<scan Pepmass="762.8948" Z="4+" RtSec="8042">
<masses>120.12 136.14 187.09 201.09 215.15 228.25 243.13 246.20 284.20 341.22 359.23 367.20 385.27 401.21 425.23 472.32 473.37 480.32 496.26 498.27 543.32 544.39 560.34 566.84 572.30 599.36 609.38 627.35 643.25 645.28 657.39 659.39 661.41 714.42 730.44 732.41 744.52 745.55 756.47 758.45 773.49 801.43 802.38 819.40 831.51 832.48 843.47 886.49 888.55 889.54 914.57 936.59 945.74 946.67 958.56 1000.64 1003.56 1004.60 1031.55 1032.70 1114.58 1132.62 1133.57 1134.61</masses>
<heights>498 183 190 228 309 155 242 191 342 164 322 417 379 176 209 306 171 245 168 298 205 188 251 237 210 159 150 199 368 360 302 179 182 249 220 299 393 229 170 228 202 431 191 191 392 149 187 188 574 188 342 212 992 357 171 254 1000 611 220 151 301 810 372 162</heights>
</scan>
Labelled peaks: {"246.20": "y2", "359.23": "y3", "472.32": "y4", "543.32": "y5", "657.39": "y6", "744.52": "y7", "831.51": "y8", "888.55": "y9", "1003.56": "y10", "1132.62": "y11", "566.84": "y11++", "945.74": "y18++", "243.13": "b2", "661.41": "b6", "732.41": "b7", "819.40": "b8", "1031.55": "b10", "341.22": "y3-H2O", "936.59": "y18-H2O++", "1000.64": "y19-H2O++", "425.23": "b4-H2O", "572.30": "b5-H2O", "714.42": "b7-H2O", "801.43": "b8-H2O", "215.15": "a2", "758.45": "p-H2O++++", "120.12": "immonium F", "745.55": "y7 M+1", "802.38": "b8-H2O M+1", "832.48": "y8 M+1", "889.54": "y9 M+1", "1004.60": "y10 M+1", "1032.70": "b10 M+1", "1133.57": "y11 M+1"}
Proposed peptide: ELAEFAASLVQPGETIFIEN[Deamidated]GSSNALLAR (confidence 95%)
PTMs: deamidation on N20; Backbone bonds with an ion: 16 of 28; Neutral mass: 3047.550 Da

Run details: The protein sample was treated with trypsin for digestion. Fragmentation: HCD; instrument: Orbitrap Fusion. Fragment tolerance: 0.5 m/z.